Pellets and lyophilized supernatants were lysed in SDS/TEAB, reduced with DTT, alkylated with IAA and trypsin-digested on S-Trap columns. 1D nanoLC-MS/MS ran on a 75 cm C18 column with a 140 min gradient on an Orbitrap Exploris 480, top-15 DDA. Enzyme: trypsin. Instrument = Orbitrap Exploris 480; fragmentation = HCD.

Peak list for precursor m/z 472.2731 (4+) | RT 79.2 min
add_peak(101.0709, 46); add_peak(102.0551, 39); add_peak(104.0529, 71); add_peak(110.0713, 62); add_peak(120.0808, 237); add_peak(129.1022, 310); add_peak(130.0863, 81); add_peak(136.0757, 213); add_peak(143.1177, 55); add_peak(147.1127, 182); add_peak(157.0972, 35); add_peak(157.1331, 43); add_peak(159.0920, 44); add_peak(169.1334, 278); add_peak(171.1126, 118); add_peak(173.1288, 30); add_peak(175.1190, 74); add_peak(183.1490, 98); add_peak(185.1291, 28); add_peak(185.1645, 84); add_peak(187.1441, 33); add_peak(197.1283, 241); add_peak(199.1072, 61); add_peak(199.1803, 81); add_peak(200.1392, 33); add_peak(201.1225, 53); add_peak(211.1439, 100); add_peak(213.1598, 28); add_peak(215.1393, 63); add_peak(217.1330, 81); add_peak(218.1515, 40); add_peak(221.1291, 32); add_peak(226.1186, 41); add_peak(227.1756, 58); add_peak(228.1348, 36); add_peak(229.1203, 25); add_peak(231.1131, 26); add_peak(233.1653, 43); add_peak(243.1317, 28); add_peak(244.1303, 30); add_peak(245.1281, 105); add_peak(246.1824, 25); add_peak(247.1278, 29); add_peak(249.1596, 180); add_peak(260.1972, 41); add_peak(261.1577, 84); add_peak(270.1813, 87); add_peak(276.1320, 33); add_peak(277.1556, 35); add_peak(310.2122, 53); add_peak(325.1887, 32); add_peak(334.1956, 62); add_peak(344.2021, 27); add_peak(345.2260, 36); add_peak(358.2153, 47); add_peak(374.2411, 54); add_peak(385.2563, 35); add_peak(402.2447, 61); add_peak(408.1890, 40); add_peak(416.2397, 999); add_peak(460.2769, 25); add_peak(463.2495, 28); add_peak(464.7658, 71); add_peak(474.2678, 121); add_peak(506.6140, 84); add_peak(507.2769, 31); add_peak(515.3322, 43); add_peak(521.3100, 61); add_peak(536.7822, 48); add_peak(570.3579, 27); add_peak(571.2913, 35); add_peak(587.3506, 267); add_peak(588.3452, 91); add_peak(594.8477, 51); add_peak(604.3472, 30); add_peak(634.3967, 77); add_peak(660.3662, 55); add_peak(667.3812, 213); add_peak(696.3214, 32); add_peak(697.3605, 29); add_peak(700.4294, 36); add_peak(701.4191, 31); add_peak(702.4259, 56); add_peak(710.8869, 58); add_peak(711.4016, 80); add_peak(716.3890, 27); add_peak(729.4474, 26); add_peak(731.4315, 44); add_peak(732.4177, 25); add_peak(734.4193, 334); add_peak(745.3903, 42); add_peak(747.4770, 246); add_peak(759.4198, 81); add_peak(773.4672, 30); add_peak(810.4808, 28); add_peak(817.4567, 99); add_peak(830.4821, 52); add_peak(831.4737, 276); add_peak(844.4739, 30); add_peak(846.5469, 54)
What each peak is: 147.11 is y_1+; 246.18 is y_2+; 711.40 is y_7+; 810.48 is y_8+; 474.27 is y_9++; 594.85 is y_12++; 660.37 is y_13++; 710.89 is y_14++; 759.42 is y_15++; 506.61 is y_15+++; 157.10 is b_2+; 270.18 is b_3+; 588.35 is b_12++; 130.09 is y_1-NH3+; 215.14 is y_4-NH3++; 129.10 is a_2+; 104.05 is M immonium; 110.07 is H immonium
Sequences that fit:
1. VGLVPTMGALHVGHASLVK: 99%
Elemental formula: C85H144N24O22S | Theoretical neutral mass: 1885.0608 Da | Bond coverage: 11 of 18 | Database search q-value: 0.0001 | Taxon: Bacteroides intestinalis | Neutral mass: 1885.063 Da